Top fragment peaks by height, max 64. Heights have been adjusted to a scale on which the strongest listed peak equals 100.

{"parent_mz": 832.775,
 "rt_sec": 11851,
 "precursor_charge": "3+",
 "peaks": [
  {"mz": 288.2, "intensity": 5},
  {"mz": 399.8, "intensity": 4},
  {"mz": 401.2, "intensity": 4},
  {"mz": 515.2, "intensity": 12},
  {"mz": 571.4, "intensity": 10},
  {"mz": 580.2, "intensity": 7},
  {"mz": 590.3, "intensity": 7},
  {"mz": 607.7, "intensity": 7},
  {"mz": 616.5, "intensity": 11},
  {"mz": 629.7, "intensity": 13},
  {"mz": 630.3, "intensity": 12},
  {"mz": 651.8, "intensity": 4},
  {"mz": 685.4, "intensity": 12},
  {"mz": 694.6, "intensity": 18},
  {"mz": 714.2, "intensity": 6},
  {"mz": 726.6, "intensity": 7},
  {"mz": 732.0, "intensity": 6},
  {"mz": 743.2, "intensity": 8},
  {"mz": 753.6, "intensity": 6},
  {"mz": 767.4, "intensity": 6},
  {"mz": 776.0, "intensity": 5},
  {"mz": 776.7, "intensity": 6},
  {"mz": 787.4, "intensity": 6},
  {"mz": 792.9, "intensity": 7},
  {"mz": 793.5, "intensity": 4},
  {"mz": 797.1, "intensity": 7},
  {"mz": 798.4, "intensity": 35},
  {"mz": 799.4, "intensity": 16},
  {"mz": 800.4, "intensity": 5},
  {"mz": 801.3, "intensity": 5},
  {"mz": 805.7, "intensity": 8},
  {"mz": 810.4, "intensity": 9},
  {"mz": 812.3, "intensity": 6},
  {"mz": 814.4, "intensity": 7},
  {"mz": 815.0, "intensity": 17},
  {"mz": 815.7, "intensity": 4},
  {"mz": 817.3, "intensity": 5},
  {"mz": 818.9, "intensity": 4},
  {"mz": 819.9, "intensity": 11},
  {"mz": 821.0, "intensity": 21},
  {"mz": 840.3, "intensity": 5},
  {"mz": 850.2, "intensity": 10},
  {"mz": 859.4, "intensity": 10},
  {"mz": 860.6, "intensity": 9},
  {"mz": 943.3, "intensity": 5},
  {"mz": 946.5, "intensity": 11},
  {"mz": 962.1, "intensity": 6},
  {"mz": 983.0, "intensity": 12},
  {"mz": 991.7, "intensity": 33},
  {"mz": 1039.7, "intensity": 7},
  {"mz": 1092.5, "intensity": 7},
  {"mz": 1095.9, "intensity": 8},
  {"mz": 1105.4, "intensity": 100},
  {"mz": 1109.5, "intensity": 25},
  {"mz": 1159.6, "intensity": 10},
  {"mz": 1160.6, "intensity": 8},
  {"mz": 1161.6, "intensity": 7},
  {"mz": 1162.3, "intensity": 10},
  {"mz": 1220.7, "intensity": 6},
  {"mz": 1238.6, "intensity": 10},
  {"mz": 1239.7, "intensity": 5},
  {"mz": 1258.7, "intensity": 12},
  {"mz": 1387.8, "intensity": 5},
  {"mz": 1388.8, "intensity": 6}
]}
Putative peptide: [TMT6plex]-VVEQIPTYVEYSDQTNILR [0.99]
Calculated mass: 2495.3111 Da | Share of listed intensity explained: 59% | Cleavages seen: 12 of 18 | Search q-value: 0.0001 | Specificity: one end was not made by the enzyme | Residues the ladder does not order: V1-Q4, T7-Y8, D13-Q14, L18-R19
Matched peaks: y2 at 288.2; y3 at 401.2; y4 at 515.2; y5 at 616.5; y7 at 859.4; y8 at 946.5; y9 at 1109.5; y10 at 1238.6; y13^2+ at 801.3; y14^2+ at 850.2; b4 at 685.4; b5 at 798.4; b8 at 1159.6; b9 at 1258.7; b9^2+ at 629.7; b10 at 1387.8; b10^2+ at 694.6; b11^2+ at 776.0; b15^2+ at 991.7; b17^2+ at 1105.4; y9-NH3 at 1092.5; b12-H2O^2+ at 810.4; b15-H2O^2+ or b15-NH3^2+ at 983.0; b5 13C at 799.4; b8 13C at 1160.6; y10 13C at 1239.7

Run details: Material from Rattus norvegicus was analysed. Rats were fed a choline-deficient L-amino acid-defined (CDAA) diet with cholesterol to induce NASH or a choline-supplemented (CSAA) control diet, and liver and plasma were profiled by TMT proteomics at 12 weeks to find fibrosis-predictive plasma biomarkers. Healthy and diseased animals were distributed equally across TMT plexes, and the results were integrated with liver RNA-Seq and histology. Proteins were subjected to digestion with trypsin. Mass spectrometer Orbitrap Fusion Lumos, fragmentation CID. Low-resolution MS/MS; allow 0.5 m/z on fragment masses.